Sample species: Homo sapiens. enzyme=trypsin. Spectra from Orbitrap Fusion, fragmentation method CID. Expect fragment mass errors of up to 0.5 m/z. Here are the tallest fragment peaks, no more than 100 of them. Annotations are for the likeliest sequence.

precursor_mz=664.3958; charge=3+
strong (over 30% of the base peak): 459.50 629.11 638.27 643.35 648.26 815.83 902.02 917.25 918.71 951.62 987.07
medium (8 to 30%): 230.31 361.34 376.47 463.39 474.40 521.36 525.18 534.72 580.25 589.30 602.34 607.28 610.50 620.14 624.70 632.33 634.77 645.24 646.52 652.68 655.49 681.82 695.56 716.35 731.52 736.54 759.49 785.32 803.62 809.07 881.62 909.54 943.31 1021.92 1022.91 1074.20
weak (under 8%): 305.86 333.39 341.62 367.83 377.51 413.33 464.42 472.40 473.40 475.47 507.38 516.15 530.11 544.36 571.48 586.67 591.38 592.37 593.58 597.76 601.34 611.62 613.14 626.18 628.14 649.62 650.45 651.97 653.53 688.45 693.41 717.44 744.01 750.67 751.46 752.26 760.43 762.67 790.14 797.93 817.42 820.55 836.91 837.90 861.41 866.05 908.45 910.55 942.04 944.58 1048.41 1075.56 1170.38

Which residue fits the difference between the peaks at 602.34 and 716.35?
The two peaks differ by 114.01; this matches asparagine (N), residue mass 114.04.

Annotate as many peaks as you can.
376.47: y1 | 820.55: y3 | 917.25: y4 | 459.50: y4 2+ | 525.18: y5 2+ | 589.30: y6 2+ | 638.27: y7 2+ | 695.56: y8 2+ | 759.49: y9 2+ | 815.83: y10 2+ | 361.34: b1 | 474.40: b2 | 602.34: b3 | 716.35: b4 | 943.31: b6 | 463.39: b6-H2O 2+ | 377.51: y1 isotope | 475.47: b2 isotope | 717.44: b4 isotope

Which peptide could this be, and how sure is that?
[TMT6plex]-MLQNVQMPSK[TMT6plex]K[TMT6plex] (99%)